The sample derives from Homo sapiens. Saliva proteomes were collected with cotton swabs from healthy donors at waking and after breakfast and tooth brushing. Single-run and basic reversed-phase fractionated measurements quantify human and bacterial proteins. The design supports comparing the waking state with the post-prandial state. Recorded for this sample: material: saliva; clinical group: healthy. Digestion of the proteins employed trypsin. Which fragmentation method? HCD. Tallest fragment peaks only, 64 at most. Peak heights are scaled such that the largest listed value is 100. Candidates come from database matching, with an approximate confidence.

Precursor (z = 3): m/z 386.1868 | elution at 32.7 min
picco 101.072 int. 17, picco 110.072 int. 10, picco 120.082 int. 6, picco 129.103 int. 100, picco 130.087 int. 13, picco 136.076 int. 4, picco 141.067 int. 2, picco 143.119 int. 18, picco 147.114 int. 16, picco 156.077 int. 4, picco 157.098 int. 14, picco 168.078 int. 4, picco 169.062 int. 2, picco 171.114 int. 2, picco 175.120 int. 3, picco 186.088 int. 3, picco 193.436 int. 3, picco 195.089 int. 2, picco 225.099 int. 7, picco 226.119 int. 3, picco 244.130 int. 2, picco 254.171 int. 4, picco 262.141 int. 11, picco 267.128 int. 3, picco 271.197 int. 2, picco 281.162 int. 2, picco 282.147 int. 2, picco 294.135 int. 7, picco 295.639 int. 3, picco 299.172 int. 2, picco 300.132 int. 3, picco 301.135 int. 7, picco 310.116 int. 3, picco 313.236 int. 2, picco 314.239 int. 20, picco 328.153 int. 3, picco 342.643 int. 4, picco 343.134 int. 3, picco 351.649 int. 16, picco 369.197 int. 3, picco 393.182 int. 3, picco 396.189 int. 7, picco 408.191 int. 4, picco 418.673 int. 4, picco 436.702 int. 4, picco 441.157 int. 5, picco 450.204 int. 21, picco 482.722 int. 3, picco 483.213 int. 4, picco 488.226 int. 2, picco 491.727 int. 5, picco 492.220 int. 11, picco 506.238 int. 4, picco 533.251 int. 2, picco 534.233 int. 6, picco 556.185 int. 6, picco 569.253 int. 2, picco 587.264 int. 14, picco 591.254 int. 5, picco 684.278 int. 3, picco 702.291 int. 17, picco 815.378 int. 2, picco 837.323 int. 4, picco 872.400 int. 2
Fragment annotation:
101.072,immonium Q
110.072,immonium H
129.103,a2
130.087,y1-NH3
143.119,int. GL-CO
147.114,y1
157.098,b2
171.114,int. GL
186.088,int. QG
195.089,int. HG
244.130,y2-H2O
262.141,y2
294.135,y5²⁺
299.172,int. QGL
310.116,int. N(deam)HG
342.643,y6-H2O²⁺
343.134,y6-NH3²⁺
351.649,y6²⁺
393.182,y3
408.191,y7²⁺
436.702,y8²⁺
441.157,int. N(deam)HGM
450.204,y4
491.727,y9-H2O²⁺
492.220,y9-NH3²⁺
569.253,y5-H2O
587.264,y5
684.278,y6-H2O
702.291,y6
815.378,y7
872.400,y8
Match: GVQGLN(deam)HGMDK
ID confidence: firm, 99%
Could also be: none close
Modifications: deamidation on N6; Molecular formula: C47H77N15O17S; Calculated monoisotopic mass: 1155.5343 Da; Precursor error: +3.7 ppm; Backbone bonds with an ion: 9 of 10; Species: Homo sapiens; Observed mass: 1155.539 Da; Residues the ladder does not order: G1-V2